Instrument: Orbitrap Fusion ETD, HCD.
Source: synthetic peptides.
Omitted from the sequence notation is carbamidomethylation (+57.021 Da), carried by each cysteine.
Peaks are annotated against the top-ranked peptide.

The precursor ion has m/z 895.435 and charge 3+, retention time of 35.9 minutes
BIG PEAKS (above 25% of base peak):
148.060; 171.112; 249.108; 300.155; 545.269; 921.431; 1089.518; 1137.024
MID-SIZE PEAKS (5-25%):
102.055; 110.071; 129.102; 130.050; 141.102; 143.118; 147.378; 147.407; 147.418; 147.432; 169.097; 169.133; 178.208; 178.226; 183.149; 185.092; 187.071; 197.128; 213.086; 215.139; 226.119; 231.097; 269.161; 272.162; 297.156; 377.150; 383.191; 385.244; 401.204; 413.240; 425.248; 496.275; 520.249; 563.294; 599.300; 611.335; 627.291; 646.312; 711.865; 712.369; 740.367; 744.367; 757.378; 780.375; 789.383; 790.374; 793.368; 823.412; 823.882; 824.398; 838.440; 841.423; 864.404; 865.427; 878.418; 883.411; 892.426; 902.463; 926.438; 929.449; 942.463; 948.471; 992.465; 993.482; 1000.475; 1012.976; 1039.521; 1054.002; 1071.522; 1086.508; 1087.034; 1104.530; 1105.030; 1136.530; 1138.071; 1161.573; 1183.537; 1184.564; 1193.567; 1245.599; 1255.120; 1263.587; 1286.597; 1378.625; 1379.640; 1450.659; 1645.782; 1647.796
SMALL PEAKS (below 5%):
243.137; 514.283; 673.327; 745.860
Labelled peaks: immonium E (102.055) | immonium H (110.071) | y1-H2O (130.050) | PA-CO internal (141.102) | a2 (143.118) | y1 (148.060) | PA internal (169.097) | PV-CO internal (169.133) | b2 (171.112) | SP internal (185.092) | GE internal (187.071) | PV internal (197.128) | LT internal (215.139) | PAG internal (226.119) | y2-H2O (231.097) | EL internal (243.137) | y2 (249.108) | a3 (272.162) | PAGA internal (297.156) | b3 (300.155) | TM(ox)Q internal (377.150) | PVAD internal (383.191) | a4 (385.244) | GELT internal (401.204) | b4 (413.240) | PAGAK internal (425.248) | b5-H2O (496.275) | b5 (514.283) | y10^2+ (545.269) | PAGAKW internal (611.335) | b14-H2O^2+ (745.860) | b7 (789.383) | b7 isotope (790.374) | y6 (793.368) | y7 (864.404) | y17-NH3^2+ (883.411) | b8 (902.463) | y8 (921.431) | y18^2+ (948.471) | y9 (992.465) | y9 isotope (993.482) | b9 (1039.521) | y10-H2O (1071.522) | y10 (1089.518) | y21-CH4SO^2+ (1104.530) | y21-CH4SO^2+ isotope (1105.030) | y21^2+ (1136.530) | y21^2+ isotope (1137.024) | y22-NH3^2+ (1184.564) | y12-H2O (1245.599) | y12 (1263.587) | y13 (1378.625) | y13 isotope (1379.640) | y16 (1645.782)
Potential peptides:
  LGELTM(ox)QLHPVADSSPAGAKWTETE, probability 99%
Modified residues: oxidation on M6 | Elemental formula: C116H182N30O41S | Matched intensity: 69% | Cleavages seen: 16 of 24 | Measured neutral mass: 2683.283 Da | Order not fixed by the main ion series: L1-G2, M6-Q7, P10-A12, K20-E23